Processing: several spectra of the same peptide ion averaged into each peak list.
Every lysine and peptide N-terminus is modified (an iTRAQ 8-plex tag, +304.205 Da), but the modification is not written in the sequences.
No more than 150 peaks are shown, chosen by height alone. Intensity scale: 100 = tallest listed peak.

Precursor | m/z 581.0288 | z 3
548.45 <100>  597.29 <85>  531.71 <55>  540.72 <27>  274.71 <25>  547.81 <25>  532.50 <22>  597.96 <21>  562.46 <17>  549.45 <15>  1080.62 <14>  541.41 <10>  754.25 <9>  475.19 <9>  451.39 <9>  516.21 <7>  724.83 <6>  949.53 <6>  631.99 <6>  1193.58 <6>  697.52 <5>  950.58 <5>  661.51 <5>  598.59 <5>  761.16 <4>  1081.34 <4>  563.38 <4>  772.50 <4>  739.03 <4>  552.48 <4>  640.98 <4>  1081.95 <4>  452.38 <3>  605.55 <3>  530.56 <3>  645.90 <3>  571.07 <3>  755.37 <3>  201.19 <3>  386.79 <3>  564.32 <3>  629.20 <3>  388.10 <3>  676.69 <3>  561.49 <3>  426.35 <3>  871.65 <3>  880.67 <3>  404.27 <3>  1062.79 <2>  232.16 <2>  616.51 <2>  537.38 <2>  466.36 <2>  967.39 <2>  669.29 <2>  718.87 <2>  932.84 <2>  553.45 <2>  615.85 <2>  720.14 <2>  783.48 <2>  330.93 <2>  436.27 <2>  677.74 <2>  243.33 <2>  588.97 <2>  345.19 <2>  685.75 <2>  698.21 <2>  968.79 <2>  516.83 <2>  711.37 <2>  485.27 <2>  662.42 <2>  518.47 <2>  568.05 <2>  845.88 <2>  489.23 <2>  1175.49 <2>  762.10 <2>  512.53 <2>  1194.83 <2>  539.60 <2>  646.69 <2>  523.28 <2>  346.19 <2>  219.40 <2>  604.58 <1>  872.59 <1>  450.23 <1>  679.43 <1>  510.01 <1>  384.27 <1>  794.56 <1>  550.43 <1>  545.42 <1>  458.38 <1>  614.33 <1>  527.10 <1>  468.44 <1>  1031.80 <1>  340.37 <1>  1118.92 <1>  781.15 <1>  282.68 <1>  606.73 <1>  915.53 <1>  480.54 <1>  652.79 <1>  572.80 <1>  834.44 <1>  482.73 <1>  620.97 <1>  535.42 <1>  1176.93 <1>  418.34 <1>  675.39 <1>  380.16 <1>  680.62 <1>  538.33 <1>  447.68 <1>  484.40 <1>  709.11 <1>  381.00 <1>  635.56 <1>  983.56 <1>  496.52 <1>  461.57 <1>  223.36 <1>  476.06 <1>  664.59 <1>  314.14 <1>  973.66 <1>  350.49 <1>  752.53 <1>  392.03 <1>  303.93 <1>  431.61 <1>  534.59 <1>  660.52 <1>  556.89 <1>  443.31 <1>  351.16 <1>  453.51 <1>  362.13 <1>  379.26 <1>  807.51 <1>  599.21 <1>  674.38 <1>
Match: SFDLLSLLPK
Chance of being right: 0.99
Chemical formula: C68[13C]14H137N17[15N]2O21 | Theoretical neutral mass: 1740.0647 Da | Explained intensity: 51% | Protein match: 5-methyltetrahydropteroyltriglutamate--homocysteine methyltransferase 2 (MS2, Q9SRV5) | Order taken from the database: S1-L5, S6-L7
Matched peaks: y2 (548.45) | b8^2 (597.29) | b7-18^2 (531.71) | b7^2 (540.72) | y2^2 (274.71) | y2 M+1 (549.45) | b7 (1080.62) | b6-18^2 (475.19) | y1 (451.39) | b6-18 (949.53) | y3 (661.51) | y1 M+1 (452.38) | b9^2 (645.90) | b5 (880.67) | y3 M+1 (662.42)

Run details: The material is from Arabidopsis thaliana. Note that fragmentation was by CID. Fragment tolerance: 0.5 m/z.